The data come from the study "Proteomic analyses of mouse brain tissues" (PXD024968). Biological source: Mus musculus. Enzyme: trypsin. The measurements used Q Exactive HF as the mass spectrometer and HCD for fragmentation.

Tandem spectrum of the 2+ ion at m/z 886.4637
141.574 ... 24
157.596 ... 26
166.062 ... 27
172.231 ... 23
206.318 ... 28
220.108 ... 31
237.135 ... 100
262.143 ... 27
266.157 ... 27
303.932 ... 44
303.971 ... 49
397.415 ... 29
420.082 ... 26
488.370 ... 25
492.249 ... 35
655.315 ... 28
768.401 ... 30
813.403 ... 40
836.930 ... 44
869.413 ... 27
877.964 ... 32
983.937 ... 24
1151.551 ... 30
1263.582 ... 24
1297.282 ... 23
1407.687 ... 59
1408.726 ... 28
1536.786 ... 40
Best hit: VHKGSIKETHYMVDK (firm)
Modified residues: none
Chemical formula: C78H126N22O23S
Theoretical neutral mass: 1770.9087 Da
Error: +2.3 ppm
Share of listed intensity explained: 42%
Bond coverage: 7 of 14
Protein match: Titin (Ttn, A2ASS6)
Location: 19939-19953
Residues whose order the peaks leave open: G4-H10, M12-V13
Fragment annotation:
mz,ion
262.143,y2
492.249,y4
655.315,y5
1407.687,y12
768.401,y13^2+
836.930,y14^2+
237.135,b2
813.403,b14^2+
877.964,p-17^2+